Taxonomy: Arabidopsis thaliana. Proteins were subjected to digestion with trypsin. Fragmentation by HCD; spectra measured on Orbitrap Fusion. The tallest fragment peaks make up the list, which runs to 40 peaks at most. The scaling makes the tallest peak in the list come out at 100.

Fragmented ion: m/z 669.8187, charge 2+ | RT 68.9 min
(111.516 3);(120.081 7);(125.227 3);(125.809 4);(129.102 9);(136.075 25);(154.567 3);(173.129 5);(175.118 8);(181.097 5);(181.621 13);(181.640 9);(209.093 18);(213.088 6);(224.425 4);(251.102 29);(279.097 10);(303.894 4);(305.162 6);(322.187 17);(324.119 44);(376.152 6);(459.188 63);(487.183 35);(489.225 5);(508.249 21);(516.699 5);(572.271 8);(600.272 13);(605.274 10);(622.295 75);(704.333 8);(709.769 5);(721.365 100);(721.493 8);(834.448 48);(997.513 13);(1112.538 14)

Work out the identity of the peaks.
| m/z | ion |
|---|---|
| 175.118 | y(1) |
| 322.187 | y(2) |
| 508.249 | y(4) |
| 622.295 | y(5) |
| 721.365 | y(6) |
| 834.448 | y(7) |
| 997.513 | y(8) |
| 1112.538 | y(9) |
| 305.162 | y(2)-NH3 |
| 605.274 | y(5)-NH3 |
| 704.333 | y(6)-NH3 |
| 209.093 | b(2)-H2O |
| 324.119 | b(3)-H2O |
| 487.183 | b(4)-H2O |
| 600.272 | b(5)-H2O |
| 213.088 | int. PD |
| 251.102 | int. DY-CO |
| 279.097 | int. DY |
| 376.152 | int. PDY |
| 120.081 | F immonium |
| 136.075 | Y immonium |

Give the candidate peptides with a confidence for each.
EPDYLVNGEFR
Probability correct: 99%